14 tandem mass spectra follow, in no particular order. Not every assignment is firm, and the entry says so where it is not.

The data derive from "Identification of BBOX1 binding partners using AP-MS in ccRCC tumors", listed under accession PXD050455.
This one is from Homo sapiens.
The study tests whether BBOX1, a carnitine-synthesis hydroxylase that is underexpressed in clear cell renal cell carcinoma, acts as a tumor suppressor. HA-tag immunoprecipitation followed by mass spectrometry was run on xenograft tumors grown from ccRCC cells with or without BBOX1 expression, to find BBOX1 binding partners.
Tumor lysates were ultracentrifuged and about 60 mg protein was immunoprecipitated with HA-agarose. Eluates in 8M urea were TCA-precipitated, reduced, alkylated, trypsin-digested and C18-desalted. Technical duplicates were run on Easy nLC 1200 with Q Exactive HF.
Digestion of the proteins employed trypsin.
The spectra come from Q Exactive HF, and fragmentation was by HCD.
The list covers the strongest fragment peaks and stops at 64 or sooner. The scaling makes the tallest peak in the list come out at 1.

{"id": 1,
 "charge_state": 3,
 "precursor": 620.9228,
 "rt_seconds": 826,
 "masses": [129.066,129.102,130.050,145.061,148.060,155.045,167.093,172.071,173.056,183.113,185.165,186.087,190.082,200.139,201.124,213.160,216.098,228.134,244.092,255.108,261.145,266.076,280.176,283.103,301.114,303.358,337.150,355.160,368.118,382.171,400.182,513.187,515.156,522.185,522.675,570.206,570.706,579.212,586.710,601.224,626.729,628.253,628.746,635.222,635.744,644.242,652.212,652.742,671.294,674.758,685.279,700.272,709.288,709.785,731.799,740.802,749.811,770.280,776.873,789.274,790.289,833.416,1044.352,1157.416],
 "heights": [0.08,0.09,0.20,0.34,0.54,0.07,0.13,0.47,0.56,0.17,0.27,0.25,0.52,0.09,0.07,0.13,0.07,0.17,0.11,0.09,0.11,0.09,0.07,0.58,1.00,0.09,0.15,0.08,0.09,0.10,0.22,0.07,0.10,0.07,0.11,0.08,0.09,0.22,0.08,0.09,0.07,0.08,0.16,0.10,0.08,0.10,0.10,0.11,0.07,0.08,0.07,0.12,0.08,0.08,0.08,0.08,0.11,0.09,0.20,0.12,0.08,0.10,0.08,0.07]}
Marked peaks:
- y1 +E, 148.060
- y2 +L, 261.145
- y4 +D[Cation:Al]D, 515.156
- y5 +H, 652.212
- y6 +H, 789.274
- y11^2+, 674.758
- b2 +DG, 173.056
- b3 +Q, 301.114
- b4 +V, 400.182
- y1-18, 130.050
- b2-18, 155.045
- b3-18, 283.103
- b4-18, 382.171
- a2, 145.061
- internal VI-28, 185.165
- internal GQ, 186.087
- internal QV-28, 200.139
- internal VI, 213.160
- internal SQ, 216.098
- internal QV, 228.134
- internal NE, 244.092
Candidates, best first:
- DGQVINETSQHHDDLE, carrying an aluminium ion in place of three protons (+23.958 Da) at an undetermined site (0.90)

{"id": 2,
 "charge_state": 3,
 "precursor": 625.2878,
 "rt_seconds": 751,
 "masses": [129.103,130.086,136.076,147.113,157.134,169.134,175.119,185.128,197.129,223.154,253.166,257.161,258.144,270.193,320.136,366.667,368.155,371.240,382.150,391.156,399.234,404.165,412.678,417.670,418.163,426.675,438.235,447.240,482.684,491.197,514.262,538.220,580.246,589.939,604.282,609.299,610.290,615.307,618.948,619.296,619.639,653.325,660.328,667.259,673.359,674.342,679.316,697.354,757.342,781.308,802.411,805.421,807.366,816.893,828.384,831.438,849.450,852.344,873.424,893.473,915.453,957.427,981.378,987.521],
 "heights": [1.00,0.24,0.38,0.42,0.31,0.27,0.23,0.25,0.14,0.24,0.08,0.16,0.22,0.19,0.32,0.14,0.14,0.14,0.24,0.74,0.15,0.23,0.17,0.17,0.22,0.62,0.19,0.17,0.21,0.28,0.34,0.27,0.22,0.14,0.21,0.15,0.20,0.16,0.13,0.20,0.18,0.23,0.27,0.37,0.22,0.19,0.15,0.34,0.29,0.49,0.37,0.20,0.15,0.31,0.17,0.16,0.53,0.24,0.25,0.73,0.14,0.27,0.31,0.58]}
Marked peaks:
- y1 +K, 147.113
- y3 +YQ, 438.235
- y6 +GTT, 697.354
- y8 +PV, 893.473
- y8^2+, 447.240
- b2 +LR, 270.193
- b3 +E, 399.234
- b4 +D, 514.262
- b5 +E[Cation:Al], 667.259
- b6 +N, 781.308
- b6^2+, 391.156
- b7 +A, 852.344
- b7^2+, 426.675
- b8 +E, 981.378
- b8^2+, 491.197
- y1-18, 129.103
- y1-17, 130.086
- y2-18, 257.161
- y2-17, 258.144
- b2-17, 253.166
- b6-18^2+, 382.150
- b7-18^2+, 417.670
- b7-17^2+, 418.163
- b8-17^2+, 482.684
- b10-18^2+, 580.246
- a3, 371.240
- internal PV-28, 169.134
- internal PV, 197.129
- imm. Y, 136.076
Candidates, best first:
- LREDENAEPVGTTYQK with an aluminium ion in place of three protons (+23.958 Da) (unlocalised) (0.90)

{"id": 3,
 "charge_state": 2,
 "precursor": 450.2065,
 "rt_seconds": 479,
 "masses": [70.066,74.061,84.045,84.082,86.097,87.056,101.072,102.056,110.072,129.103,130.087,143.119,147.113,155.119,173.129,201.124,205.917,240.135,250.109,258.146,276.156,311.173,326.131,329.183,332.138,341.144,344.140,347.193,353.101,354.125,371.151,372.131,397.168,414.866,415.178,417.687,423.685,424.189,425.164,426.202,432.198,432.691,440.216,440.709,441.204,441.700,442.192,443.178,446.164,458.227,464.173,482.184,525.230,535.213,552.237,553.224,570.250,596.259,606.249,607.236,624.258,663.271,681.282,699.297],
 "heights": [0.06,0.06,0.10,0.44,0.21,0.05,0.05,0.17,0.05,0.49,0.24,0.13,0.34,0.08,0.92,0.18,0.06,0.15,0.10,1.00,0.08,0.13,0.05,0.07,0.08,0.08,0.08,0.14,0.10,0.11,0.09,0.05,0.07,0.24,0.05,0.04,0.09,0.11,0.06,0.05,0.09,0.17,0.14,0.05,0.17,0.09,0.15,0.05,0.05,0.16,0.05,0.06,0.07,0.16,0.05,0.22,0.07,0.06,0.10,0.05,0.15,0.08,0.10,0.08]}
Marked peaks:
- y1 +K, 147.113
- y2 +E, 276.156
- y3 +A, 347.193
- y6 +E[Cation:Al]AQ, 699.297
- b2 +SL, 201.124
- b3 +E[Cation:Al], 354.125
- b4 +A, 425.164
- b5 +Q, 553.224
- b6 +A, 624.258
- y1-18, 129.103
- y1-17, 130.087
- y2-18, 258.146
- y3-18, 329.183
- y4-17, 458.227
- y6-18, 681.282
- y6-18^2+, 341.144
- b5-18, 535.213
- b6-18, 606.249
- b6-17, 607.236
- a2, 173.129
- a3, 326.131
- a4, 397.168
- a5, 525.230
- parent-18^2+, 441.204
- parent-17^2+, 441.700
- imm. E-18, 84.045
- imm. K-17, 84.082
- imm. L/I, 86.097
- imm. Q, 101.072
- imm. E, 102.056
Candidates, best first:
- SLEAQAEK, carrying an aluminium ion in place of three protons (+23.958 Da) at an undetermined site (0.90)

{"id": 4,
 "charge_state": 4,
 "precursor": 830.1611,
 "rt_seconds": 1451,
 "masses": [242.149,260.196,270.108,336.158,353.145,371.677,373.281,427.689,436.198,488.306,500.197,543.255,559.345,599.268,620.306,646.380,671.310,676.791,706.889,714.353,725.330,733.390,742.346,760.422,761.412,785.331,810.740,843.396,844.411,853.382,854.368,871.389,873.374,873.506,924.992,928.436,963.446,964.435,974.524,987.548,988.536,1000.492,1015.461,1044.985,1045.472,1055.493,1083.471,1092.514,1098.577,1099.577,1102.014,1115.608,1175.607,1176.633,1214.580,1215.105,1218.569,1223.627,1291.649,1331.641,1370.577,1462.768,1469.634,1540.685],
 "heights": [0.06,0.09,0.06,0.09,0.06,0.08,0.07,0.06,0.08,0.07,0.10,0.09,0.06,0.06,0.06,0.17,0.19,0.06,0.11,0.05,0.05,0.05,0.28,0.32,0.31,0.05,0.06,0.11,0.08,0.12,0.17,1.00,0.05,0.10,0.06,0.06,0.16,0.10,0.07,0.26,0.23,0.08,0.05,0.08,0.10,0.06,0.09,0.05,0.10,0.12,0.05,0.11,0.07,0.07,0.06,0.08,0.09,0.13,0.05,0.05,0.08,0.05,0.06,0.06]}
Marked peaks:
- y2 +LK, 260.196
- y3 +L, 373.281
- y4 +D, 488.306
- y5 +A, 559.345
- y6 +S, 646.380
- y7 +N, 760.422
- y8 +L, 873.506
- y9 +N, 987.548
- y10 +Q, 1115.608
- y23^2+, 1223.627
- b4, 543.255
- b5 +Q, 671.310
- b5^2+, 336.158
- b6 +A, 742.346
- b6^2+, 371.677
- b7 +E, 871.389
- b7^2+, 436.198
- b9 +PD, 1083.471
- b12 +GTE, 1370.577
- b13 +V, 1469.634
- b14 +A, 1540.685
- b18^2+, 963.446
- b19^2+ +Y, 1044.985
- y10-17, 1098.577
- y23-17^2+, 1215.105
- b6-17, 725.330
- b7-18, 853.382
- b7-17, 854.368
- b7-17^2+, 427.689
- b12-18^2+, 676.791
- b20-18^2+, 1092.514
- a6, 714.353
- a7, 843.396
- internal LQ, 242.149
- internal PDG, 270.108
- internal PDGTE, 500.197
- internal PDGTEV, 599.268
- y10-17 M+1, 1099.577
Candidates, best first:
- QREEQAEPDGTEVADKAAYLQNLNSADLLK with an M+1 precursor (0.60)
- QREEQAEPDGTEVADKAAYLQN[Deamidated]LNSADLLK (0.15)

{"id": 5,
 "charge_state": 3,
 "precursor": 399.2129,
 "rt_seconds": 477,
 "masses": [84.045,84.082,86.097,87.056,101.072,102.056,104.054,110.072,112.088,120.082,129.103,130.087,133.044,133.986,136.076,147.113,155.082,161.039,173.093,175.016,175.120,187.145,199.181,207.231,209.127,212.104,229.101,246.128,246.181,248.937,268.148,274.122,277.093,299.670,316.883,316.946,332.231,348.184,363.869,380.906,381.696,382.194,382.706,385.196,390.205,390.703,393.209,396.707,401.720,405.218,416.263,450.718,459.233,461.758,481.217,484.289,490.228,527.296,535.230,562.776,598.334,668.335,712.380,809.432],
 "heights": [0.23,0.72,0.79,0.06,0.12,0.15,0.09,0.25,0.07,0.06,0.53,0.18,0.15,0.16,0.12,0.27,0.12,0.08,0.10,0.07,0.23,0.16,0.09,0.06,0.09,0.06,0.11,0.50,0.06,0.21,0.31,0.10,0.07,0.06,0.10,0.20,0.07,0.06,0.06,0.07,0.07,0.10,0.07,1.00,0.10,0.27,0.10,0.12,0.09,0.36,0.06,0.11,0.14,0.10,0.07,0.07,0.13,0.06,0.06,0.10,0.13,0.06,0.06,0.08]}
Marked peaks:
- y1 +K, 147.113
- y2 +K[Carbamidomethyl], 332.231
- y4 +HE, 598.334
- y4^2+, 299.670
- y5 +N, 712.380
- y6 +P, 809.432
- y6^2+, 405.218
- y7^2+ +I, 461.758
- b2 +C[Carbamidomethyl]I, 274.122
- y1-18, 129.103
- y1-17, 130.087
- y6-17^2+, 396.707
- a1, 133.044
- a2, 246.128
- parent-18^3+, 393.209
- imm. E-18, 84.045
- imm. K-17, 84.082
- imm. L/I, 86.097
- imm. N, 87.056
- imm. E, 102.056
- imm. H, 110.072
Candidates, best first:
- C[Carbamidomethyl]IIPNHEK[Carbamidomethyl]K (0.70)

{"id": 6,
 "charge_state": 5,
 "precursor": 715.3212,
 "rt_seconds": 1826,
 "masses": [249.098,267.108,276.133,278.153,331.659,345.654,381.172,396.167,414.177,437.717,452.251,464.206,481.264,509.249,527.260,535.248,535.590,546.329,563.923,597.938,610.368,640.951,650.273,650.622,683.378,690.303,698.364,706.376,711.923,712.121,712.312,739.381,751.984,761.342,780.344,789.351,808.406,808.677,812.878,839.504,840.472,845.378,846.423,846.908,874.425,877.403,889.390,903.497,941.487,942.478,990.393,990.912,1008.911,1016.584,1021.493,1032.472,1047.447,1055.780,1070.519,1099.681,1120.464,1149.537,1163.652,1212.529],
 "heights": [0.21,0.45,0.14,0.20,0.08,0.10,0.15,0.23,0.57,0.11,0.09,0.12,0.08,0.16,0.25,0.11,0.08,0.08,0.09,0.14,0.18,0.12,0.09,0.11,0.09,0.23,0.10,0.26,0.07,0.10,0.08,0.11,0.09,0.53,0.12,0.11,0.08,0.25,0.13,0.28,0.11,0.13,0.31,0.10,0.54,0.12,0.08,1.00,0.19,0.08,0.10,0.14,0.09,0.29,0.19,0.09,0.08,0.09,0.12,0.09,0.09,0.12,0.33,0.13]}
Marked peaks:
- y2 +MK, 278.153
- y6, 739.381
- y8 +TT, 941.487
- y9 +E, 1070.519
- y14^2+, 812.878
- y17^2+ +GME[Cation:Ca], 990.393
- y19^2+ +FL, 1120.464
- y21^2+ +PS, 1212.529
- y21^3+, 808.677
- b3 +FRC[Carbamidomethyl], 464.206
- b5 +PE, 690.303
- b5^2+, 345.654
- b6 +A, 761.342
- b6^2+, 381.172
- b7 +L, 874.425
- b7^2+, 437.717
- b8 +F, 1021.493
- b9 +Q, 1149.537
- parent-17^5+, 711.923
- parent-17^5+ M+1, 712.121
Candidates, best first:
- FRC[Carbamidomethyl]PEALFQPSFLGMESC[Carbamidomethyl]GIHETTFNSIMK and a calcium ion in place of two protons (+37.947 Da), position not fixed by the fragments (0.40)

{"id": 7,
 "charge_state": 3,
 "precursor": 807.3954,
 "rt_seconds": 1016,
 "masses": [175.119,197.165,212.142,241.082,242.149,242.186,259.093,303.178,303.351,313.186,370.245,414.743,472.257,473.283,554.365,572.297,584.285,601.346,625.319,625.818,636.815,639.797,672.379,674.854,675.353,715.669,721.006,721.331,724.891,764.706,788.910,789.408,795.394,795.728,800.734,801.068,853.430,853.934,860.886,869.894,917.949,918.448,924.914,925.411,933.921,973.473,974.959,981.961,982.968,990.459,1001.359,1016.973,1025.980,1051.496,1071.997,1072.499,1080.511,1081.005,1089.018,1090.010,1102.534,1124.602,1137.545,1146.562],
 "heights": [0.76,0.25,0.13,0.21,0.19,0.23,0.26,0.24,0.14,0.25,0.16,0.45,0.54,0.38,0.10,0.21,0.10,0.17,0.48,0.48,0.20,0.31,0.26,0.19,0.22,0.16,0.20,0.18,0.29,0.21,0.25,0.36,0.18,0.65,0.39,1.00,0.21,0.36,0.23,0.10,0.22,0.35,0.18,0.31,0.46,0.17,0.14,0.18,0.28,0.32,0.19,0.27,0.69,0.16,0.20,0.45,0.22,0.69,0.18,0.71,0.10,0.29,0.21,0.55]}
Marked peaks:
- y1 +R, 175.119
- y2 +Q, 303.178
- y4 +GL, 473.283
- y5 +Q, 601.346
- y6 +A, 672.379
- y7^2+ +R, 414.743
- y8^2+ +D, 472.257
- y10^2+ +AE, 572.297
- y15^2+, 869.894
- y16^2+ +Q, 933.921
- y17^2+ +L, 990.459
- y18^2+ +A, 1025.980
- y19^2+ +Q, 1090.010
- y20^2+ +I, 1146.562
- y20^3+, 764.706
- b2 +KI, 242.186
- b3 +Q, 370.245
- b5 +AL, 554.365
- b10, 1124.602
- y11-18^2+, 639.797
- y15-18^2+, 860.886
- y16-18^2+, 924.914
- y16-17^2+, 925.411
- y18-18^2+, 1016.973
- y19-18^2+, 1081.005
- y20-18^2+, 1137.545
- b4-18^2+, 212.142
- internal IQ, 242.149
- internal IQA, 313.186
Candidates, best first:
- KIQALQQQADEAEDRAQGLQR and an aluminium ion in place of three protons (+23.958 Da), position not fixed by the fragments (0.90)

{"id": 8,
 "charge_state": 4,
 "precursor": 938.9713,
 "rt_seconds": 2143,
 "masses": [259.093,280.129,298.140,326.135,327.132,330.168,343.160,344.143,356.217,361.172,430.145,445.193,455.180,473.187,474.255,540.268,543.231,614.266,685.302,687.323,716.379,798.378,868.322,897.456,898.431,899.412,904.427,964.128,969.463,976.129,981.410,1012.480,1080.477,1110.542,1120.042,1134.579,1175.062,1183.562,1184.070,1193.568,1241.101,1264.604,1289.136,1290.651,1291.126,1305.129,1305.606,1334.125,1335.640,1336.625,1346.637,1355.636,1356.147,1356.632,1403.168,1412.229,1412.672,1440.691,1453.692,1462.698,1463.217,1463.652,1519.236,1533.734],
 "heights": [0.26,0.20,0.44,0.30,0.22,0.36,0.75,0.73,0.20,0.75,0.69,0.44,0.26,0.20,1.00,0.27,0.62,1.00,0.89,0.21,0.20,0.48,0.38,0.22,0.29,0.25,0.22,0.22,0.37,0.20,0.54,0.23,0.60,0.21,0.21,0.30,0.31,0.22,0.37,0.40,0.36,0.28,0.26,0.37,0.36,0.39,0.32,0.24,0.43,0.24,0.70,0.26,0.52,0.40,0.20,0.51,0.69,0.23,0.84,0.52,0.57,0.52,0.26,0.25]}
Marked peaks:
- y3 +NN[Deamidated]L, 361.172
- y4 +L, 474.255
- y6 +LE, 716.379
- b3 +TID, 330.168
- b4 +D, 445.193
- b6 +LE, 687.323
- b21^2+, 1183.562
- b23^2+ +TL, 1290.651
- b26^2+ +DQT, 1462.698
- b27^2+ +L, 1519.236
- y3-18, 343.160
- y3-17, 344.143
- b5-18, 540.268
- b8-18, 899.412
- b9-18, 1012.480
- b20-18^2+, 1110.542
- b21-17^2+, 1175.062
- b25-18^2+, 1403.168
- b26-18^2+, 1453.692
- internal LLE, 356.217
- internal DDLE, 473.187
- b21^2+ M+1, 1184.070
Candidates, best first:
- TIDDLEETLASAKEENVEIHQTLDQTLLELNN[Deamidated]L (0.55)
- TIDDLEETLASAKEENVEIHQTLDQTLLELN[Deamidated]NL (0.35)
Positional isomers that this scan does not fully resolve.

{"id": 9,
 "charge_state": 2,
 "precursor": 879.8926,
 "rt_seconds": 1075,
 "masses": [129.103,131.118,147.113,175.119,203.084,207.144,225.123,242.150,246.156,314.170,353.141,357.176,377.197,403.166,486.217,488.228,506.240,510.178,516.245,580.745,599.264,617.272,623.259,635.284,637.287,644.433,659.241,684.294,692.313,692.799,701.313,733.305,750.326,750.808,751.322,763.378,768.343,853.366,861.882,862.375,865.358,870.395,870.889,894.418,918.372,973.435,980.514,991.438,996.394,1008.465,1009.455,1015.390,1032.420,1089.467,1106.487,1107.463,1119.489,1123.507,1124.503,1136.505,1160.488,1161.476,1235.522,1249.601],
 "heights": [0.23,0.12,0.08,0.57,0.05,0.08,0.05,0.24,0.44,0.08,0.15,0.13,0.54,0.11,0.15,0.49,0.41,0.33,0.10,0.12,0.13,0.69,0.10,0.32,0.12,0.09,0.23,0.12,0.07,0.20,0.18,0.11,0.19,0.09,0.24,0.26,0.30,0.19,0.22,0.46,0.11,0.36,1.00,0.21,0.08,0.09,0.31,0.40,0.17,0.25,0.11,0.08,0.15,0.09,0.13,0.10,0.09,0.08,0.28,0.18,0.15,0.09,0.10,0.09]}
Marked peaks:
- y1 +R, 175.119
- y2 +A, 246.156
- y3 +M, 377.197
- y4 +E, 506.240
- y5 +E, 635.284
- y6 +K, 763.378
- y7 +M, 894.418
- y8 +N, 1008.465
- y10 +IQ, 1249.601
- b2 +LQ, 242.150
- b3 +D, 357.176
- b4 +E[Cation:Al], 510.178
- b5 +I, 623.259
- b6 +Q, 751.322
- b7 +N, 865.358
- b8 +M, 996.394
- b9 +K, 1124.503
- y4-18, 488.228
- y5-18, 617.272
- y8-17, 991.438
- y9-17, 1119.489
- y11-18^2+, 692.799
- y12-17^2+, 750.808
- b2-17, 225.123
- b6-18, 733.305
- b9-18, 1106.487
- b9-17, 1107.463
- b10-18, 1235.522
- parent-18^2+, 870.889
- internal MA, 203.084
Candidates, best first:
- LQDEIQNMKEEMAR plus an aluminium ion in place of three protons (+23.958 Da), site not determined (0.90)

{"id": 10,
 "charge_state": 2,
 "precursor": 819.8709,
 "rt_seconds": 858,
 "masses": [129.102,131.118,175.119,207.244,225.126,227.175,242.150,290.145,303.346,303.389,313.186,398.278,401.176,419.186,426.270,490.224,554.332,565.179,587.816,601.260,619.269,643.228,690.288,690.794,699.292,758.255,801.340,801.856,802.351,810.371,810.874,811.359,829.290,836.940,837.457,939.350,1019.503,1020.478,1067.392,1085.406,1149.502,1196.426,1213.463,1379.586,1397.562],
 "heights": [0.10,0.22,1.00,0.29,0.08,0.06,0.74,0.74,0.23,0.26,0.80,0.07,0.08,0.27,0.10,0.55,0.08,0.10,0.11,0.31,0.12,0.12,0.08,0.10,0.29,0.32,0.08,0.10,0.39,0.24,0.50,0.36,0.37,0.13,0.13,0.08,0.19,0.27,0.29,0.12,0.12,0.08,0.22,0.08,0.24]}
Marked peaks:
- y1 +R, 175.119
- y2 +D, 290.145
- y3 +E, 419.186
- y4 +A, 490.224
- y5 +E, 619.269
- y6 +D[Cation:Al], 758.255
- y7 +A, 829.290
- y9 +QQ, 1085.406
- y10 +Q, 1213.463
- y12^2+ +AL, 699.292
- b2 +IQ, 242.150
- b3 +A, 313.186
- b4 +L, 426.270
- b5 +Q, 554.332
- b9, 1020.478
- b10 +E, 1149.502
- y3-18, 401.176
- y5-18, 601.260
- y9-18, 1067.392
- y10-17, 1196.426
- y12-18, 1379.586
- y12-18^2+, 690.288
- b2-17, 225.126
- a4, 398.278
- parent-17^2+, 811.359
- y12-18^2+ M+1, 690.794
Candidates, best first:
- IQALQQQADEAEDR plus an aluminium ion in place of three protons (+23.958 Da), site not determined (0.90)

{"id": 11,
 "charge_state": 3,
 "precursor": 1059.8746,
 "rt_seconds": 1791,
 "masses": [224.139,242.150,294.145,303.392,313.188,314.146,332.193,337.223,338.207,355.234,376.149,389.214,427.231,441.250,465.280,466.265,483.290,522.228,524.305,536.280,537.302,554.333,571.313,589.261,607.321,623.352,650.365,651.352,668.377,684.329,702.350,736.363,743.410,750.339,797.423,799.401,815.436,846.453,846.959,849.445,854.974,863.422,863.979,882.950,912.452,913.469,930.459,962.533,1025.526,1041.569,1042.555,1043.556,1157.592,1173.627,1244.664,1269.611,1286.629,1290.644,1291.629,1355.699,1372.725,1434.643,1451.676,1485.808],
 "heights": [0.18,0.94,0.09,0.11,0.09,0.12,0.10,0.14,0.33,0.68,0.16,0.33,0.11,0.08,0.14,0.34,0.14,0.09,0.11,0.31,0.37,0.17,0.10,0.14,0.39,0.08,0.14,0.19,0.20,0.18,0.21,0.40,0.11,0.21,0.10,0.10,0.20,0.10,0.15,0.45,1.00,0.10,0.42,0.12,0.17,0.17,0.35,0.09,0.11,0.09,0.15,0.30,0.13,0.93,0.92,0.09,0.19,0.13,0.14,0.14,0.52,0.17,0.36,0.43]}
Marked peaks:
- y3 +NAK, 332.193
- y4 +G, 389.214
- y5 +F, 536.280
- y6 +A, 607.321
- y7 +E, 736.363
- y8 +L, 849.445
- y9 +L, 962.533
- y11 +NP, 1173.627
- y12 +A, 1244.664
- y10-18, 1041.569
- y10-17, 1042.555
- internal QII, 355.234
- internal PLLEA, 524.305
- y10-17 M+1, 1043.556
Candidates, best first:
- EEPASGKM[Oxidation]QGTLEDQIISANPLLEAFGNAK with an M+3 precursor (0.80)

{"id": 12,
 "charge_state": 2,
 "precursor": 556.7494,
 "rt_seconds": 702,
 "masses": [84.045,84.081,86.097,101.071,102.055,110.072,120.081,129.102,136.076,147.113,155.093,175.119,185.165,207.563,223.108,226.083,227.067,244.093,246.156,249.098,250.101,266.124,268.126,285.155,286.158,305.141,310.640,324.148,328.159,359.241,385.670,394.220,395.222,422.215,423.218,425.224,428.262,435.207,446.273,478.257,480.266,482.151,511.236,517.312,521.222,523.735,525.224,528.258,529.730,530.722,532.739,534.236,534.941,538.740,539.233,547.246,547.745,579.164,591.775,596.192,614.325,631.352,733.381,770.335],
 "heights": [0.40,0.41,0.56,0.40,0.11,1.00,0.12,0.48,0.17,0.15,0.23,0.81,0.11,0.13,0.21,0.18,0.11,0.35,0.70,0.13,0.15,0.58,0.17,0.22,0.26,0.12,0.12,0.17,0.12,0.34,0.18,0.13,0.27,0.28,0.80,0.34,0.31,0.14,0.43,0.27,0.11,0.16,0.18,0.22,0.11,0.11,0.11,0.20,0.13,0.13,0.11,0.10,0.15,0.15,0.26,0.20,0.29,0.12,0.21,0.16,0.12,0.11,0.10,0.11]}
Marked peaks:
- y1 +R, 175.119
- y2 +A, 246.156
- y3 +L, 359.241
- y4 +S, 446.273
- y5 +A, 517.312
- y6 +N, 631.352
- y7 +D[Cation:Al], 770.335
- y7^2+, 385.670
- y8^2+ +V, 435.207
- b2 +QD, 244.093
- b4 +VD[Cation:Al], 482.151
- b5 +N, 596.192
- y4-18, 428.262
- y6-17, 614.325
- b2-18, 226.083
- b2-17, 227.067
- b5-17, 579.164
- a1, 101.071
- parent-18^2+, 547.745
- imm. Q-17, 84.045
- imm. L/I, 86.097
Candidates, best first:
- QDVDNASLAR plus an aluminium ion in place of three protons (+23.958 Da), site not determined (0.90)

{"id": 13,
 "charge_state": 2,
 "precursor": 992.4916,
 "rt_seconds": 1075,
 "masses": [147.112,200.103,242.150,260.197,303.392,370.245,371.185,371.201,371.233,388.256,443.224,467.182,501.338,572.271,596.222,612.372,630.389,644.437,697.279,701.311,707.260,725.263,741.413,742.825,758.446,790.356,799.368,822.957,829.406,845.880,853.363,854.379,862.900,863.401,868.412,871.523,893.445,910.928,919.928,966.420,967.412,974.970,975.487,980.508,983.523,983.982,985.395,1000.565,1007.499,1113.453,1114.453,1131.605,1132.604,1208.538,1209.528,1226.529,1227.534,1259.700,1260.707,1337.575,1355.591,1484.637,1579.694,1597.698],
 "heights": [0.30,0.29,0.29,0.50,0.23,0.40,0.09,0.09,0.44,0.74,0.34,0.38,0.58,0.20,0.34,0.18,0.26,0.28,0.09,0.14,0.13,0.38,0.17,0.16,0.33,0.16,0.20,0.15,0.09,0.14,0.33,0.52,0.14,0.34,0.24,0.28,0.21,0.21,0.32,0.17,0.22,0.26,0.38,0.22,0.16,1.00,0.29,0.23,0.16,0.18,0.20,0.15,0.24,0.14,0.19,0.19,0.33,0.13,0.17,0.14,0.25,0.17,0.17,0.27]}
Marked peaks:
- y1 +K, 147.112
- y2 +L, 260.197
- y3 +Q, 388.256
- y4 +I, 501.338
- y6 +QE, 758.446
- y7 +I, 871.523
- y8 +E, 1000.565
- y9 +M, 1131.605
- y10 +K, 1259.700
- b2 +AQ, 200.103
- b4 +KD[Cation:Al], 467.182
- b5 +E, 596.222
- b6 +E, 725.263
- b7 +K, 853.363
- b9 +ME, 1113.453
- b10 +I, 1226.529
- y3-18, 370.245
- y5-18, 612.372
- y6-17, 741.413
- b6-18, 707.260
- b13-17, 1579.694
- b14-17^2+, 854.379
- internal IQ, 242.150
- b9 M+1, 1114.453
- y10 M+1, 1260.707
Candidates, best first:
- AQKDEEKMEIQEIQLK with an aluminium ion in place of three protons (+23.958 Da) (unlocalised) (0.90)

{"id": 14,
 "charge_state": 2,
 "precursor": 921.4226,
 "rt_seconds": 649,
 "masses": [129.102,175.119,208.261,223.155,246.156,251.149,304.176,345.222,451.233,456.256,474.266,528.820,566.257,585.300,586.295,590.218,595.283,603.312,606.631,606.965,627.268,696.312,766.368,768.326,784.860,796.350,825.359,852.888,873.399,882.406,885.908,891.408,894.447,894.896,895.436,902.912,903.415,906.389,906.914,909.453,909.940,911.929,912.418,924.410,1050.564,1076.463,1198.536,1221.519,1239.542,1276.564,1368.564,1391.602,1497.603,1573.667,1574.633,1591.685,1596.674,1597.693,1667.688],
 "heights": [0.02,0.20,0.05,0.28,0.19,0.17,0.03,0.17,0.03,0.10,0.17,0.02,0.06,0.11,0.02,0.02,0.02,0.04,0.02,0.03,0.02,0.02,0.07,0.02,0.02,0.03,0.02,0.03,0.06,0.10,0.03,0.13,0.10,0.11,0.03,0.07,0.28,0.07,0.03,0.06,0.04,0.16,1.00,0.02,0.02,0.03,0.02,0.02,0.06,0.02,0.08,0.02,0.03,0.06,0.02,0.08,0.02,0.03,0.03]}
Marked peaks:
- y1 +R, 175.119
- y2 +A, 246.156
- y3 +V, 345.222
- y4 +E, 474.266
- y5 +E, 603.312
- y6 +Y, 766.368
- y8 +RK, 1050.564
- y9^2+ +D[Cation:Al], 595.283
- y10 +S, 1276.564
- y11 +D, 1391.602
- y11^2+, 696.312
- y13 +AE, 1591.685
- y13^2+, 796.350
- y14^2+ +I, 852.888
- b2 +HI, 251.149
- b4 +AE, 451.233
- b5 +D, 566.257
- b9, 1076.463
- b10 +Y, 1239.542
- b11 +E, 1368.564
- b12 +E, 1497.603
- b13 +V, 1596.674
- y4-18, 456.256
- y5-18, 585.300
- y5-17, 586.295
- y13-18, 1573.667
- b3-18, 304.176
- b10-18, 1221.519
- b14-18^2+, 825.359
- a2, 223.155
- parent-18^2+, 912.418
Candidates, best first:
- HIAEDSDRKYEEVAR + an aluminium ion in place of three protons (+23.958 Da) (site open) (0.90)